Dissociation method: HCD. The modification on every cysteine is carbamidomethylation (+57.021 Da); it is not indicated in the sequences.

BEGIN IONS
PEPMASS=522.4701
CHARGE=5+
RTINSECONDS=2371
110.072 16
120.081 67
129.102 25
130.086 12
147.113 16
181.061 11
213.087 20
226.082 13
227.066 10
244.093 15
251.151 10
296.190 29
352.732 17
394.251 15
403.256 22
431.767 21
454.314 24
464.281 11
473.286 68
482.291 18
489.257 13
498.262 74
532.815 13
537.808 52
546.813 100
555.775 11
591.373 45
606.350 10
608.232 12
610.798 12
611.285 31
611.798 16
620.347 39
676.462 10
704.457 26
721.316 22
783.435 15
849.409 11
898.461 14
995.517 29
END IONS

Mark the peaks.
110.072 H immonium, 120.081 F immonium, 129.102 y1-H2O, 130.086 y1-NH3, 147.113 y1, 213.087 int(DP), 244.093 int(QD), 251.151 int(HL), 296.190 b5²⁺, 352.732 b6²⁺, 394.251 b7-H2O²⁺, 403.256 b7²⁺, 431.767 b8²⁺, 454.314 b4, 473.286 b9-H2O²⁺, 482.291 b9²⁺, 489.257 y8-H2O²⁺, 498.262 y8²⁺, 537.808 b10-H2O²⁺, 546.813 b10²⁺, 555.775 y9²⁺, 591.373 b5, 608.232 int(PDEEH), 610.798 y10-H2O²⁺, 620.347 b11²⁺, 676.462 a6, 704.457 b6, 721.316 int(PDEEHL), 783.435 y6, 898.461 y7, 995.517 y8

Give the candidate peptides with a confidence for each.
RILAHLTGTEFMQDPDEEHLKK
Confidence: 99%

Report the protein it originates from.
PDZ and LIM domain protein 7 (PDLIM7, Q9NR12), residues 168 to 189.